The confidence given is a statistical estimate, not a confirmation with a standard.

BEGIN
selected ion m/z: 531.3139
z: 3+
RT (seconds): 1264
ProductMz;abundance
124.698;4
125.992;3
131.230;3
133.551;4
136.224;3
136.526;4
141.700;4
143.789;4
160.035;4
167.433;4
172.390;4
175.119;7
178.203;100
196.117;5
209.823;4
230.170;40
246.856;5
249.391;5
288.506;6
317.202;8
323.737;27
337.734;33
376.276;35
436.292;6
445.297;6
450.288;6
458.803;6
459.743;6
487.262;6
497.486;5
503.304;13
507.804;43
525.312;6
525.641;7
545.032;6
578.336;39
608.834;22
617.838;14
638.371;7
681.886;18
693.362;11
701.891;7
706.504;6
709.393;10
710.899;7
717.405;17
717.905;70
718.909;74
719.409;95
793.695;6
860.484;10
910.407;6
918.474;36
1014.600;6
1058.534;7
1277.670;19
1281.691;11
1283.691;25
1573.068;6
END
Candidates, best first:
  [TMT6plex]-SK[TMT6plex]PQDSDK[TMT6plex], very strong, 98%
Chemical formula: C60[13C]12H121N14[15N]3O22
Monoisotopic mass: 1590.9186 Da
Intensity explained: 32%
Taxon: Mus musculus
Neutral mass: 1590.920 Da
Ion assignments: 230.170: tag ion | 317.202: b1 | 337.734: b2 2+ | 376.276: y1 | 450.288: b4 2+ | 459.743: y6 2+ | 507.804: b5 2+ | 525.312: p-H2O 3+ | 525.641: p-NH3 3+ | 578.336: y3 | 608.834: b7 2+ | 638.371: y7 2+ | 693.362: y4 | 918.474: y6 | 1014.600: b5

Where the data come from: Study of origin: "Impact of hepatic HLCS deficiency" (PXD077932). Organism of origin: Mus musculus. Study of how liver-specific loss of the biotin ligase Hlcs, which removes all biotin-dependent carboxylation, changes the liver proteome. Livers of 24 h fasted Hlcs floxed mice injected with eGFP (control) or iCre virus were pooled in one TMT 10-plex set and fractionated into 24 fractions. The sample: run type: fraction series; material: liver; genotype: Hlcs floxed; time: 24 h fasted; tmt mix: eGFP-injected control and iCre-injected Hlcs liver knockout; fraction: 3. The protease used was trypsin. Spectra from Orbitrap Fusion Lumos, fragmentation method HCD.